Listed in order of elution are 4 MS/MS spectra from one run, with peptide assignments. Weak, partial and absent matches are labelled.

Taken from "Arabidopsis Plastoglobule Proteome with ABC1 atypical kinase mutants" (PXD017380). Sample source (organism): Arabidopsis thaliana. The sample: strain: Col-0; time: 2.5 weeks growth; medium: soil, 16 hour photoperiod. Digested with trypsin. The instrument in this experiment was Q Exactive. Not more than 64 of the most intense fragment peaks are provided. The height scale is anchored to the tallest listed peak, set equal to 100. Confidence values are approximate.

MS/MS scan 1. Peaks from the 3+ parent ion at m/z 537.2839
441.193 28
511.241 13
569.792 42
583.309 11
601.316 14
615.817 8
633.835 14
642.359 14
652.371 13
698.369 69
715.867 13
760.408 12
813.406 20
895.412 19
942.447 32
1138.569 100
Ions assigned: 601.316 y5, 698.369 y6 +P, 813.406 y7 +D, 942.447 y8 +E, 1138.569 y10 +PV, 569.792 y10++, 633.835 y11++ +K, 583.309 y5-H2O
Potential peptides:
1) TIEKPVEDPS(fo)ELPK	35%
Measured neutral mass: 1608.830 Da

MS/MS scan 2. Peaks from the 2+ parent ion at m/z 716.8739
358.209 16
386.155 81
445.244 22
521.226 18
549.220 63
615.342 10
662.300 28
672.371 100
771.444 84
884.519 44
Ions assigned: 358.209 y3 +NPK, 445.244 y4 +S, 615.342 y6 +AV, 672.371 y7 +G, 771.444 y8 +V, 884.519 y9 +L, 386.155 b3 +(fo)-ELD, 549.220 b4 +Y, 662.300 b5 +L, 521.226 a4
Potential peptides:
1) (fo)-ELDYLVGAVSNPK	90%
Modified residues: formylation on the N-terminus | Matched intensity: 100% | Measured neutral mass: 1431.733 Da

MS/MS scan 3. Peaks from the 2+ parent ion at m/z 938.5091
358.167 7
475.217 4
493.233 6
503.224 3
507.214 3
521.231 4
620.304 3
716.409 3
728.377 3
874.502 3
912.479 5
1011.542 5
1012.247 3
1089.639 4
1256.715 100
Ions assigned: 874.502 y8, 1256.715 y12, 358.167 b3 +Q(deam)LD, 521.231 b4 +Y, 620.304 b5 +V, 503.224 b4-H2O, 493.233 a4
Potential peptides:
1) Q(deam)LDYVPATISALEEVVK	80%
Measured neutral mass: 1875.004 Da

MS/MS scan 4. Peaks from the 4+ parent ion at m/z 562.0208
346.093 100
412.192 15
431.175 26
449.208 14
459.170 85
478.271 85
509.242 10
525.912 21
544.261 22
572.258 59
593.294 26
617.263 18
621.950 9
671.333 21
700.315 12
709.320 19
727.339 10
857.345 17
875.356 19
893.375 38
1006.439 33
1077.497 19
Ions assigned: 478.271 y4, 593.294 y5 +D, 893.375 y7 +FE(al), 1006.439 y8 +L, 1077.497 y9 +A, 346.093 b3 +DDD, 459.170 b4 +L, 572.258 b5 +L, 671.333 b6 +V, 875.356 y7-H2O
Potential peptides:
1) DDDLLVLPTDAALFEDPSFK with an aluminium ion in place of three protons (+23.958 Da) (unlocalised)	40%
Measured neutral mass: 2244.054 Da